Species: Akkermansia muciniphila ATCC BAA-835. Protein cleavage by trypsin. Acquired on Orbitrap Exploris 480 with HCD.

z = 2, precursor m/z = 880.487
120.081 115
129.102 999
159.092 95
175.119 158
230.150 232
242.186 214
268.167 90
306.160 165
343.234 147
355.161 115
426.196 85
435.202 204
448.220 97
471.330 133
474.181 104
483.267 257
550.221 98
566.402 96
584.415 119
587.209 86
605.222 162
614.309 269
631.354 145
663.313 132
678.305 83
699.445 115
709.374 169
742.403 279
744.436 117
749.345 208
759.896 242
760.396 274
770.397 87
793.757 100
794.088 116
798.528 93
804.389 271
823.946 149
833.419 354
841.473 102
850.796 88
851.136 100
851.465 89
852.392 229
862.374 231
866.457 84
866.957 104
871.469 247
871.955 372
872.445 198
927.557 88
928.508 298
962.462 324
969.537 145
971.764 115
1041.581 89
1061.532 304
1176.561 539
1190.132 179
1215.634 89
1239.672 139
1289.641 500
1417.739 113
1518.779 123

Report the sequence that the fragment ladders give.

The precursor is at m/z 880.487, its charge is 2+, and its neutral mass is 1758.959 Da.

Starting from water plus a proton (19.018), the y series reads from the C-terminus:
y1 175.119: +156.101 = R
y2 306.160: +131.041 = M
y3 435.202: +129.042 = E
y5 663.313: +228.111 = possibly D + L/I, or E + V, or M + P (order not shown)
y7 833.419: +170.106 = possibly A + V, or G + L/I (order not shown)
y8 962.462: +129.043 = E
y9 1061.532: +99.070 = V
y10 1176.561: +115.029 = D
y11 1289.641: +113.080 = L/I
y12 1417.739: +128.098 = K
y13 1518.779: +101.040 = T
MH+ - last y ion: 241.19 = possibly K + L/I (order not shown)

b series read N-terminus first; origin at a proton (1.007):
b2 242.186: +241.179 = possibly K + L/I (order not shown)
b3 343.234: +101.048 = T
b4 471.330: +128.096 = K
b5 584.415: +113.085 = L/I
b6 699.445: +115.030 = D
b8 927.557: +228.112 = possibly D + L/I, or E + V, or M + P (order not shown)

These singly charged ions give only part of the sequence: <241.179>TKLDVE<170.106><228.111>EMR. I and L are not distinguished.

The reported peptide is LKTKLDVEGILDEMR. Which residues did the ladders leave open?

The gap of 241.179 is LK, calculated 241.179.
The gap of 170.106 is GI, calculated 170.106.
The gap of 228.111 is LD, calculated 228.111.
Calculated mass 1758.955 Da; observed 1758.959 Da.

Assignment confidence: 0.99
Peak annotations: 175.119: y1, 306.160: y2, 435.202: y3, 663.313: y5, 833.419: y7, 962.462: y8, 1061.532: y9, 1176.561: y10, 1289.641: y11, 1417.739: y12, 709.374: y12++, 1518.779: y13, 759.896: y13++, 823.946: y14++, 242.186: b2, 343.234: b3, 471.330: b4, 584.415: b5, 699.445: b6, 927.557: b8, 566.402: b5-H2O, 230.150: internal KT, 760.396: y13++ iso1